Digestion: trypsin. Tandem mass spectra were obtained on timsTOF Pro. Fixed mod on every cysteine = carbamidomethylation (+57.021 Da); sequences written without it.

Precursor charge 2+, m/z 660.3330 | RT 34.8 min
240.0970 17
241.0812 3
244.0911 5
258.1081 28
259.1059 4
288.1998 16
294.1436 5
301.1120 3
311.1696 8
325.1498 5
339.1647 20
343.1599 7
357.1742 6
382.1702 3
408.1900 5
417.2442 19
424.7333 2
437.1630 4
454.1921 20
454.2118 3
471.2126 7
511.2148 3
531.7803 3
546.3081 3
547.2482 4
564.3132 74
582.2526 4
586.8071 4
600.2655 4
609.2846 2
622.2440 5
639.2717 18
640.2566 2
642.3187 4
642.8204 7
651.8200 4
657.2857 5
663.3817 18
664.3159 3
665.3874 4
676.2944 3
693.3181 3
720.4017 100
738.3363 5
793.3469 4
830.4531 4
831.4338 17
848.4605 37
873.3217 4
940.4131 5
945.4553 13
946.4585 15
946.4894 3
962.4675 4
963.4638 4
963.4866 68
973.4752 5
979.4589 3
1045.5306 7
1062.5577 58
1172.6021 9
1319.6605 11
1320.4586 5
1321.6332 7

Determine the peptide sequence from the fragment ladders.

Neutral mass 1318.651 Da (precursor m/z 660.3330, 2+).

Reading from the C-terminal end, the y series starts at water plus a proton (19.018):
y2 288.1998: +269.1820 = a gap, perhaps L/I + R
y3 417.2442: +129.0444 = E
y4 564.3132: +147.0690 = F
y5 663.3817: +99.0685 = V
y6 720.4017: +57.0200 = G
y7 848.4605: +128.0588 = Q
y8 963.4866: +115.0261 = D
y9 1062.5577: +99.0711 = V
From the last y ion to the whole peptide (MH+): 257.10 = a gap, perhaps A + W, or C(+57.02) + P, or E + Q

The b series is read from the N-terminus and starts from a proton (1.007):
b2 258.1081: +257.1008 = a gap, perhaps A + W, or C(+57.02) + P, or E + Q
b3 357.1742: +99.0661 = V
b5 600.2655: +243.0913 = a gap, perhaps D + Q, or E + N, or G + W
b6 657.2857: +57.0202 = G

That gives {257.1008}VDQGVFE{269.1820}; these steps do not settle the rest.

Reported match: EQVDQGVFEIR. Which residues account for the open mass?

EQ weighs 257.101, for the gap of 257.1008.
IR weighs 269.185, for the gap of 269.1820.
Calculated mass 1318.652 Da; observed 1318.651 Da.

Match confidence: 99%
Annotated peaks:
mz,ion
288.1998,y2
417.2442,y3
564.3132,y4
663.3817,y5
720.4017,y6
848.4605,y7
424.7333,y7^2
963.4866,y8
1062.5577,y9
531.7803,y9^2
258.1081,b2
357.1742,b3
600.2655,b5
657.2857,b6
830.4531,y7-18
831.4338,y7-17
946.4585,y8-17
1045.5306,y9-17
1172.6021,y10-18
586.8071,y10-18^2
240.0970,b2-18
241.0812,b2-17
339.1647,b3-18
454.1921,b4-18
582.2526,b5-18
639.2717,b6-18
640.2566,b6-17
738.3363,b7-18
651.8200,prec-17^2
1319.6605,prec
244.0911,internal DQ
301.1120,internal DQG
343.1599,internal QVD